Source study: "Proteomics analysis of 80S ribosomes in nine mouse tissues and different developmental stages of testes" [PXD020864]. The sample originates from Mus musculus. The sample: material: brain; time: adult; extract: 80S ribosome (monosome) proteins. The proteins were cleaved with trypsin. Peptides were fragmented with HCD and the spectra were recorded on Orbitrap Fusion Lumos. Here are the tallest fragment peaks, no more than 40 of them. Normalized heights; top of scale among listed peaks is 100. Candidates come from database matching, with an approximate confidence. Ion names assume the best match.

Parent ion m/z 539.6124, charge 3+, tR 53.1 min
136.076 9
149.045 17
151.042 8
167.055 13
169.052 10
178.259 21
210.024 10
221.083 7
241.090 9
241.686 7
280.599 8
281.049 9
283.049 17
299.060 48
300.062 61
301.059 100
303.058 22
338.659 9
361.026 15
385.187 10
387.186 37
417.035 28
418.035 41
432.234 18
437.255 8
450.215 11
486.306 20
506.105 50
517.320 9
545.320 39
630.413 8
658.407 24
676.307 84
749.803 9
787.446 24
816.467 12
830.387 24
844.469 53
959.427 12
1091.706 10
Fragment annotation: y4 450.215 | y6 +PE 676.307 | y6^2 338.659 | y7^2 +P 387.186 | y8 +G 830.387 | y9 +E 959.427 | b3 +RFQ 432.234 | b4 +I 545.320 | b5 +L 658.407 | b6 +E 787.446 | b7 +G 844.469 | a5 630.413
Assignment: RFQILEGPPESMGR (99%)
Modifications: none
Calculated mass: 1615.8141 Da
Precursor mass error: +0.8 ppm
Backbone bonds with an ion: 7 of 13
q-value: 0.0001
Stretches of unproven order: R1-Q3, P9-E10, S11-R14